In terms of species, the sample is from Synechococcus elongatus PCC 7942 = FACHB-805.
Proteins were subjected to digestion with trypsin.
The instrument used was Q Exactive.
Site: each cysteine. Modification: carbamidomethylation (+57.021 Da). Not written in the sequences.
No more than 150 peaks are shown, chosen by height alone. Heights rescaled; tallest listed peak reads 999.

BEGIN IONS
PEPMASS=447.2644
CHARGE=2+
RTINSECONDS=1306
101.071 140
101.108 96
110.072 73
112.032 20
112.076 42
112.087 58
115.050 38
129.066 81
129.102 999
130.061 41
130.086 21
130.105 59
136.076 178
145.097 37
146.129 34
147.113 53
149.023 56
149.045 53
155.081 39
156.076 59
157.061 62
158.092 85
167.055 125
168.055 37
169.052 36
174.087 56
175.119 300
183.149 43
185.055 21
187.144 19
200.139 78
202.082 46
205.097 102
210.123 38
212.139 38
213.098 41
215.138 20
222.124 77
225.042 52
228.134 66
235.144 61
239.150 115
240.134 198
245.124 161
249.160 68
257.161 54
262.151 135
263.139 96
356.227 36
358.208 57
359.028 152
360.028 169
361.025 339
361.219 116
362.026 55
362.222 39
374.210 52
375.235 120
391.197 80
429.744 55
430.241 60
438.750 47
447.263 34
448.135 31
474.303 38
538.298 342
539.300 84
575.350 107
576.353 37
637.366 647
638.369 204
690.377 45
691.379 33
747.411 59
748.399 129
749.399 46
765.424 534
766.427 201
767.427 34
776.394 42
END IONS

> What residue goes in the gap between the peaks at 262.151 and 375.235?
The gap amounts to 113.084; the matching residue is leucine or isoleucine (L/I) at residue mass 113.084.

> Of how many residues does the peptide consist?
Peptide length = 7 residues.

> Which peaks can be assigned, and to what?
175.119  y1 +R
262.151  y2 +S
375.235  y3 +I
538.298  y4 +Y
637.366  y5 +V
765.424  y6 +Q
257.161  b2 +KQ
356.227  b3 +V
158.092  y1-NH3
245.124  y2-NH3
358.208  y3-NH3
747.411  y6-H2O
748.399  y6-NH3
374.210  y6-H2O 2+
239.150  b2-H2O
240.134  b2-NH3
101.108  a1
438.750  precursor-NH3 2+
447.263  precursor 2+
200.139  internal-QV-CO
228.134  internal-QV
235.144  internal-VY-CO
263.139  internal-VY
391.197  internal-QVY
101.071  Q immonium
112.087  R-NH3 immonium
136.076  Y immonium
539.300  y4 isotope
638.369  y5 isotope
749.399  y6-NH3 isotope
766.427  y6 isotope
767.427  y6 2nd isotope

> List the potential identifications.
KQVYISR (0.99)
Likely also present: NSDTIVSR/2 at m/z 446.23, with b2 202.082, y3 361.219, y4 474.303, y5 575.350, y6 690.377